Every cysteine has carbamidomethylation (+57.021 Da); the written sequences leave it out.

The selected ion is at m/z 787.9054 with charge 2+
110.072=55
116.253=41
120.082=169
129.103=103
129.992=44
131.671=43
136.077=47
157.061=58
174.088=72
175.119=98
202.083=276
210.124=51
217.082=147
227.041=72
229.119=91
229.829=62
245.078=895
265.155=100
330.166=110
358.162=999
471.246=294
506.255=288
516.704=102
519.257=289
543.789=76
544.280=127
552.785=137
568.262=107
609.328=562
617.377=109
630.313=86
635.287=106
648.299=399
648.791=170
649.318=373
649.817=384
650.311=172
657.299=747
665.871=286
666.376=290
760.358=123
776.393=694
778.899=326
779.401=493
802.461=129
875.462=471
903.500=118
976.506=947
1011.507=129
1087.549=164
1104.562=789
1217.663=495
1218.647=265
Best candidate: DEILQTVKEEQSR
Probability: 0.99
Modifications: none; Monoisotopic mass: 1573.7948 Da; Precursor mass error: +0.9 ppm; Matched intensity: 66%; Backbone bonds with an ion: 9 of 12; Protein: E3 ubiquitin-protein ligase LRSAM1 (LRSAM1, Q6UWE0); Location: 293-305; Taxon: Homo sapiens; Order not shown by the fragments: D1-E2, E10-S12
Fragment matches: 175.119: y_1; 217.082: a_2; 245.078: b_2; 330.166: a_3; 358.162: b_3; 471.246: b_4; 519.257: y_4; 543.789: y_9-H2O 2+; 544.280: y_9-NH3 2+; 552.785: y_9 2+; 609.328: y_10 2+; 648.299: y_5; 665.871: y_11 2+; 666.376: y_11 2+ isotope; 776.393: y_6; 778.899: precursor-H2O 2+; 779.401: precursor-NH3 2+; 875.462: y_7; 976.506: y_8; 1087.549: y_9-NH3; 1104.562: y_9; 1217.663: y_10

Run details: The biological material was derived from Homo sapiens. The sample was digested using trypsin. Fragmentation: HCD.